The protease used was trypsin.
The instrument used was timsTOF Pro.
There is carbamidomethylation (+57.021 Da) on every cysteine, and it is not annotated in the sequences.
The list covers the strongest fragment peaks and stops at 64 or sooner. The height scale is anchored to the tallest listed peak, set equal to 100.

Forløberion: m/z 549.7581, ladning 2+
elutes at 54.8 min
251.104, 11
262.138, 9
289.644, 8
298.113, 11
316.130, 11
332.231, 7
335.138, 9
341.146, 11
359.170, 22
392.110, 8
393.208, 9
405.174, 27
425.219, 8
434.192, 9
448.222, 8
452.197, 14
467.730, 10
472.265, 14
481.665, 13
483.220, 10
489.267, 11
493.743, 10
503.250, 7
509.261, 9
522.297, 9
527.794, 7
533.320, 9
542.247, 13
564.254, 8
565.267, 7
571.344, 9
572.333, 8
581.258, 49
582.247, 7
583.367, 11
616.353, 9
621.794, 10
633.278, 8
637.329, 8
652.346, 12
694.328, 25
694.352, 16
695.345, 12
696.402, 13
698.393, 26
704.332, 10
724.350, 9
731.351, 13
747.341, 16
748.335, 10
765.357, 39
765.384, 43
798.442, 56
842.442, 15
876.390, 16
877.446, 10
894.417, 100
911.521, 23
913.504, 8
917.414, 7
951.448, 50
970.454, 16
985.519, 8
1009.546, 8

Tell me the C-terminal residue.
K = lysine.

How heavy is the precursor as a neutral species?
1097.502 Da, i.e. (m/z − 1.00728) × 2.

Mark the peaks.
262.138 (y2), 434.192 (y4), 581.258 (y5), 694.352 (y6), 765.384 (y7), 894.417 (y8), 951.448 (y9), 405.174 (b4), 316.130 (b3-H2O), 704.332 (b7-H2O)

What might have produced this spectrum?
FGEAIFGDDK - 0.99